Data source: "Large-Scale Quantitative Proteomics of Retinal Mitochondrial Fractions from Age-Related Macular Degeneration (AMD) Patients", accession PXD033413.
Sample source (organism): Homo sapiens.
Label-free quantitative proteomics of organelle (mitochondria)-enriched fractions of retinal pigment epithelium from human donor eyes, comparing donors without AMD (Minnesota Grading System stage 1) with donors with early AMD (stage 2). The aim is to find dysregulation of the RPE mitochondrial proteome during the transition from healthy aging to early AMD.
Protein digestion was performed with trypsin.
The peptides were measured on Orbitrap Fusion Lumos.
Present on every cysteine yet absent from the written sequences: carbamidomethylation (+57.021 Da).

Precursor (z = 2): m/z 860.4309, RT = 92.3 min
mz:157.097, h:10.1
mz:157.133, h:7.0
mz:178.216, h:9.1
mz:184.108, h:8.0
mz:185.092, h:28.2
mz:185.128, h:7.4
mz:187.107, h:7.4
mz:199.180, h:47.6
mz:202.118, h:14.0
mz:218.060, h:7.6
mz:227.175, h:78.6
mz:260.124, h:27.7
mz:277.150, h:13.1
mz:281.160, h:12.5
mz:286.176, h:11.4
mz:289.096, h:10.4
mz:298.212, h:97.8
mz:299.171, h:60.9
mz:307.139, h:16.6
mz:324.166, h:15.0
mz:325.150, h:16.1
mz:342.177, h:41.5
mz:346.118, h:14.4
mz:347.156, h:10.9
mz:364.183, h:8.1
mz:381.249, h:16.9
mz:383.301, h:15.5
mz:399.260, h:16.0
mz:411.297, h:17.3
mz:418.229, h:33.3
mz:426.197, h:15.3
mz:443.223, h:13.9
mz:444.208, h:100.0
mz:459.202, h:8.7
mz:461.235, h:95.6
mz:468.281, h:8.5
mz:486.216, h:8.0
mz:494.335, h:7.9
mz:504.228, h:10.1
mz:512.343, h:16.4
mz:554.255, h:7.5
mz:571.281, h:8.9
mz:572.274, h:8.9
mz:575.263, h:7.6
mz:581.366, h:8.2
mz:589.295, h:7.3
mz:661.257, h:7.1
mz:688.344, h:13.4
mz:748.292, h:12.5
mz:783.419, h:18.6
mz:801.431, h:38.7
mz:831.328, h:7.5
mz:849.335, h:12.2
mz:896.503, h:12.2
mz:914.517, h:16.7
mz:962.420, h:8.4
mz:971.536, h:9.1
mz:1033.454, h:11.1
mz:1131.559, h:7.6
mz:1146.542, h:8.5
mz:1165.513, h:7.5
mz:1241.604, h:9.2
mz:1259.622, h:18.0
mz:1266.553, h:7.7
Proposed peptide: LLALTSSDLGCQPSR[+0.9840]T
How sure: 0.90
Elemental formula: C71H122N20O27S
Theoretical neutral mass: 1718.8509 Da
Intensity explained: 72%
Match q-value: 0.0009
From protein: Transmembrane protein 192 (TMEM192, Q8IY95)
Position in protein: 256-271
Assignments:
* 277.15 = y2 +R[+0.9840]T
* 364.18 = y3 +S
* 461.24 = y4 +P
* 589.30 = y5 +Q
* 227.18 = b2 +LL
* 298.21 = b3 +A
* 411.30 = b4 +L
* 512.34 = b5 +T
* 801.43 = b8 +SSD
* 914.52 = b9 +L
* 971.54 = b10 +G
* 1131.56 = b11 +C
* 1259.62 = b12 +Q
* 260.12 = y2-NH3
* 347.16 = y3-NH3
* 443.22 = y4-H2O
* 444.21 = y4-NH3
* 571.28 = y5-H2O
* 572.27 = y5-NH3
* 494.34 = b5-H2O
* 581.37 = b6-H2O
* 783.42 = b8-H2O
* 896.50 = b9-H2O
* 1241.60 = b12-H2O
* 199.18 = a2
* 383.30 = a4
* 157.10 = PS-CO internal
* 157.13 = LA-CO internal
* 185.09 = PS internal
* 185.13 = LA internal
* 218.06 = GC internal
* 286.18 = ALT internal
* 289.10 = CQ internal
* 324.17 = PSR[+0.9840]-H2O internal
* 342.18 = PSR[+0.9840] internal
* 346.12 = GCQ internal
* 399.26 = LALT internal
* 459.20 = LGCQ internal